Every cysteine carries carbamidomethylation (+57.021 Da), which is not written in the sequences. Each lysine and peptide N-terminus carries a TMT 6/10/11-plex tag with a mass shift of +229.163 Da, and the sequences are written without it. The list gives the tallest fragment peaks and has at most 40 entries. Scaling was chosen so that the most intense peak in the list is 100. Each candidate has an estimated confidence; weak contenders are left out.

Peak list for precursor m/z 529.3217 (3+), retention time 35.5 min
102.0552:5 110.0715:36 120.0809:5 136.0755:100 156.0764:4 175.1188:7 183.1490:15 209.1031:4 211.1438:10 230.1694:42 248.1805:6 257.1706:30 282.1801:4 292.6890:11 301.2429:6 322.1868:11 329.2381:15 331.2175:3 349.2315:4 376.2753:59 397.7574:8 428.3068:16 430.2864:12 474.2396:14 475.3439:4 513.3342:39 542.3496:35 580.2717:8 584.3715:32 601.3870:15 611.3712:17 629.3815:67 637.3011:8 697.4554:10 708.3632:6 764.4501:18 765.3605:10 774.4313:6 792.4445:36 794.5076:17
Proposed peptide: VVNSYPLAHK
Conf.: firm
Alternative assignments: -
Formula: C68[13C]8H122N16[15N]2O18 | Error: +2.5 ppm | Matched intensity: 88% | Cleavages seen: 9 of 9 | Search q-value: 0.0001 | Source protein: Probable ATP-dependent RNA helicase DDX20 (DDX20, Q9UHI6) | Protein's organism: Homo sapiens
Labelled peaks:
mz,ion
136.08,imm. Y
629.38,b4
376.28,y1
230.17,whole tag
513.33,y2
792.44,b5
110.07,imm. H
542.35,b3
584.37,y3
257.17,y2²⁺
764.45,a5
794.51,y5
611.37,b4-H2O
428.31,b2
183.15,int PL-CO
329.24,b1
601.39,a4
322.19,int LAH
292.69,y3²⁺
697.46,y4
211.14,int PL
397.76,y5²⁺
774.43,b5-H2O
301.24,a1
209.10,int AH
349.23,y4²⁺
282.18,int PLA

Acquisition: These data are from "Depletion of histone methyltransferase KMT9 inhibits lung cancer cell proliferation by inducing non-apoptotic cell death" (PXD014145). Sample source (organism): Homo sapiens. Proteins were proteolysed with trypsin. Fragmentation was carried out by HCD, with Q Exactive as the instrument.